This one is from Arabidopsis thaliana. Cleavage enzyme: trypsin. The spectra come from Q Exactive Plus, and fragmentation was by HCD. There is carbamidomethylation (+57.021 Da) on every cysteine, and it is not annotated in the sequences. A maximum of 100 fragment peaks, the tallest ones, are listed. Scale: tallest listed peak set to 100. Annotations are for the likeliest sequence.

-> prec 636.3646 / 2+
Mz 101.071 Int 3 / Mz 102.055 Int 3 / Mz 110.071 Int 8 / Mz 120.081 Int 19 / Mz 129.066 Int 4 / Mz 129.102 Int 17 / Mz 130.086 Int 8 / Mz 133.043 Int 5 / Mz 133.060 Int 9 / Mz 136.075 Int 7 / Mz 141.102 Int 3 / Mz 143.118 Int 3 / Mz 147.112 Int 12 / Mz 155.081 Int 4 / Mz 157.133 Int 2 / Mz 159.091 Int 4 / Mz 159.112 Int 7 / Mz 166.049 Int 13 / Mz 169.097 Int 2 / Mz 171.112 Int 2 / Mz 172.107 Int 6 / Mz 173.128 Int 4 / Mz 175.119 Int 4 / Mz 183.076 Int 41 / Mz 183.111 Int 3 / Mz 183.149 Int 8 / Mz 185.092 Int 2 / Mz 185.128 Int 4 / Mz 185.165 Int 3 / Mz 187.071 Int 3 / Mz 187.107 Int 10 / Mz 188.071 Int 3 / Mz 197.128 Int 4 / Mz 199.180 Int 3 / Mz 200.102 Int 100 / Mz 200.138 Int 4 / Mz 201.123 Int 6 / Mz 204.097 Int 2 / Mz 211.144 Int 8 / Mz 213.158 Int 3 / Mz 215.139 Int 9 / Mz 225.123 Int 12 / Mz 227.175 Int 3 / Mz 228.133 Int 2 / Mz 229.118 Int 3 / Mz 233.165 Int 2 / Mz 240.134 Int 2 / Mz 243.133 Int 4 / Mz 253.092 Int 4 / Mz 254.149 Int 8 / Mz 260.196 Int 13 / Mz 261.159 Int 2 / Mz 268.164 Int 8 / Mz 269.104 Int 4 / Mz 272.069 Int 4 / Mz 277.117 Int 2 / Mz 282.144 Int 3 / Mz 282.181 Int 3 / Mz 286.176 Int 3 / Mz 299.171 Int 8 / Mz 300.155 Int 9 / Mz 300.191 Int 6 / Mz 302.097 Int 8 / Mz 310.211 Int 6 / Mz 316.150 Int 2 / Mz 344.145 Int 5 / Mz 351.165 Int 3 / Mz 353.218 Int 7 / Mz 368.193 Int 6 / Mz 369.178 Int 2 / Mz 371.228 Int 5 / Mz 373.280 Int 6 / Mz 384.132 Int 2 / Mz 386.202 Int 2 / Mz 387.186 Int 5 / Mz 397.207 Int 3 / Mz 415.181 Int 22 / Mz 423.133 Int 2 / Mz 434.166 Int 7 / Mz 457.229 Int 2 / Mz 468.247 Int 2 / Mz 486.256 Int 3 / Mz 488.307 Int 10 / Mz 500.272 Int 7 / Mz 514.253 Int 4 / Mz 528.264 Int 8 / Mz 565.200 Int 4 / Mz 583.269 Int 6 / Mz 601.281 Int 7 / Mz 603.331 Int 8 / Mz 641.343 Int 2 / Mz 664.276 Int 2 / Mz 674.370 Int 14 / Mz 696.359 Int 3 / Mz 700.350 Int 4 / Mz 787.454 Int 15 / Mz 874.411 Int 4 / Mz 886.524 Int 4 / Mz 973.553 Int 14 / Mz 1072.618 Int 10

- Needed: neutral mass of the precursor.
  Subtract 1.00728 from the m/z and multiply the result by 2: 1270.715 Da.

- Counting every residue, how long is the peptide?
  Residue count: 12.

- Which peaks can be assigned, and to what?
  y1 = 147.112 | y2 = 260.196 | y3 = 373.280 | y4 = 488.307 | y5 = 603.331 | y6 = 674.370 | y7 = 787.454 | y8 = 886.524 | y9 = 973.553 | y10 = 1072.618 | b2 = 200.102 | b3 = 299.171 | b4 = 386.202 | y1-H2O = 129.102 | y1-NH3 = 130.086 | b2-NH3 = 183.076 | b3-NH3 = 282.144 | b4-H2O = 368.193 | b4-NH3 = 369.178 | b5-NH3 = 468.247 | a2 = 172.107 | internal LA-CO = 157.133 | internal VS-CO = 159.112 | internal VS-H2O = 169.097 | internal LA = 185.128 | internal VL-CO = 185.165 | internal AD = 187.071 | internal VS = 187.107 | internal IL-CO = 199.180 | internal QV-CO = 200.138 | internal DI-CO = 201.123 | internal VL = 213.158 | internal IL = 227.175 | internal QV = 228.133 | internal DI = 229.118 | internal VSV-H2O = 268.164 | internal SVL-H2O = 282.181 | internal VSV = 286.176 | internal LAD = 300.155 | internal SVL = 300.191 | internal ADD = 302.097 | internal DDI = 344.145 | internal SVLA = 371.228 | internal LADD = 415.181 | internal DDIL = 457.229 | immonium Q = 101.071

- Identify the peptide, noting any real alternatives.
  {"AQVSVLADDILK": "very high, 99%"}

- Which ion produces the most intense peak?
  m/z 200.102 is assigned as b2, that is, the first 2 residues (AQ), charge 1+.

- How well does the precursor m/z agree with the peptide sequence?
  The deviation from the calculated m/z of 636.3639 is +1.1 ppm.

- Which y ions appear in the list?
  y1, y2, y3, y4, y5, y6, y7, y8, y9 and y10.

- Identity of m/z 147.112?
  The peak at m/z 147.112 is y1: the last residue (K), charge 1+.